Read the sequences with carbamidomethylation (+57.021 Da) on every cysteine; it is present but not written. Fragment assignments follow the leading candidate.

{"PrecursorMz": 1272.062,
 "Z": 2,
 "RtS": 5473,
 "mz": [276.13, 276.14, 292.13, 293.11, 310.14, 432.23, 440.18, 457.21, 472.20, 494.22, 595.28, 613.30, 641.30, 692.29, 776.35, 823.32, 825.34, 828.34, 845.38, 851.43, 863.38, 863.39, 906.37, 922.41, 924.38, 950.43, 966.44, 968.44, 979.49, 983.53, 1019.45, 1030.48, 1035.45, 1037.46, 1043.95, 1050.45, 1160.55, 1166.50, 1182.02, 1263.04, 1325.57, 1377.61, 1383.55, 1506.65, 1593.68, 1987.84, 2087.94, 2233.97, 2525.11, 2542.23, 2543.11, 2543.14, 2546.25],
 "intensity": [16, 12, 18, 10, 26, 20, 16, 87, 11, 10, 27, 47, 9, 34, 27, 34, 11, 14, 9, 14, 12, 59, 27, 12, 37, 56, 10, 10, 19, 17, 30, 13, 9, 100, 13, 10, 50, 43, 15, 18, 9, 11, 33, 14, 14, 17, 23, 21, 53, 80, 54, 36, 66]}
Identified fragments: 310.14 y2 +QY, 457.21 y3 +F, 613.30 y5 +GV, 776.35 y6 +Y, 863.39 y7 +S, 950.43 y8 +S, 1160.55 y10 +PI, 1377.61 y12 +GC, 1506.65 y13 +E, 472.20 b4, 692.29 b6 +GY, 823.32 b7 +M, 924.38 b8 +T, 1037.46 b9 +I, 1166.50 b10 +E, 1383.55 b12 +GC, 1593.68 b14 +PI, 1987.84 b18, 2233.97 b20 +VF, 292.13 y2-H2O, 293.11 y2-NH3, 440.18 y3-NH3, 845.38 y7-H2O, 906.37 b8-H2O, 1019.45 b9-H2O, 1263.04 precursor-H2O^2, 2543.11 precursor, 276.13 FQ internal, 432.23 GVFQ internal
Call: IDENGYMTIEGCPISSYGVFQY (99%)
PTMs: only the fixed ones; Chemical formula: C113H163N25O38S2; Monoisotopic mass: 2542.1032 Da; Intensity explained: 65%; Bond coverage: 14 of 21; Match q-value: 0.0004; Protein: Virion protein (A0A6M4B745); Protein positions: 8-29; Residues the ladder does not order: I1-N4, G5-Y6, G11-C12, P13-I14, Q21-Y22

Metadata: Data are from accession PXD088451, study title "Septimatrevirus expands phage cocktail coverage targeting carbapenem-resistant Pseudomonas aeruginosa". Proteins extracted in SDT buffer at 95°C, FASP digestion with trypsin, peptides extracted with formic acid/acetonitrile into PEG-preloaded vials; nanoLC (RSLC, 2-column, 108 min) DDA on timsTOF HT. Digestion enzyme: trypsin. Instrument: timsTOF HT.